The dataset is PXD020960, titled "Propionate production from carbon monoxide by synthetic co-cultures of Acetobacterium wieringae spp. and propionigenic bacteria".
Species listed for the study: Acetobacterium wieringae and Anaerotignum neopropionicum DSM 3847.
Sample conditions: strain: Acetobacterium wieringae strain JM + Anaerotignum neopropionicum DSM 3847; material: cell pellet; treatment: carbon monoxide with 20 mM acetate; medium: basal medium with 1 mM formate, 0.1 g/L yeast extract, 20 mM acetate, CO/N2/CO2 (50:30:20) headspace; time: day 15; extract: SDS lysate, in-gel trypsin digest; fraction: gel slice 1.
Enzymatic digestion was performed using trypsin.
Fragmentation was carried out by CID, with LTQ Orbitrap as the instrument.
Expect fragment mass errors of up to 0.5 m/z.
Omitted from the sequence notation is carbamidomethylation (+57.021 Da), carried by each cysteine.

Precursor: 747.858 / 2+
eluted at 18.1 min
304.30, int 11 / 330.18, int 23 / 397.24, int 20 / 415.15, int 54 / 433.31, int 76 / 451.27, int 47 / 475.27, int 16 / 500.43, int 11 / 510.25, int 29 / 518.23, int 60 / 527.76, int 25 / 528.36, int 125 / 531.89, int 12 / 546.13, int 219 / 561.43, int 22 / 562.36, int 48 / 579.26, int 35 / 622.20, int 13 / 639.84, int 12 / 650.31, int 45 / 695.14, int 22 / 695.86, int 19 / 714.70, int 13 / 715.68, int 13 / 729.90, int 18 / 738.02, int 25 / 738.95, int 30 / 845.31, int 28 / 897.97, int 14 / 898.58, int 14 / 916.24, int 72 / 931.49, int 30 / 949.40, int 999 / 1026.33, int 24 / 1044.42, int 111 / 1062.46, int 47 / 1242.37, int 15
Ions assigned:
- y4, 451.27
- y5, 579.26
- y6, 650.31
- y9, 949.40
- y10, 1062.46
- b5, 546.13
- b8, 845.31
- b9, 916.24
- b10, 1044.42
- y9-H2O, 931.49
- b4-H2O, 415.15
- b5-H2O, 528.36
- b10-H2O, 1026.33
- a5, 518.23
- precursor-H2O(2+), 738.95
Peptide candidates:
  TDSEIPTTAQPTPH (almost certain)
Modifications: none
Chemical formula: C63H99N17O25
Monoisotopic mass: 1493.6998 Da
Matched intensity: 80%
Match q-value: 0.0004
Source protein: DegV domain-containing protein (CLNEO_20180, A0A136WE38)
Measured neutral mass: 1493.701 Da
Order taken from the database: T1-E4, P6-T8, P11-H14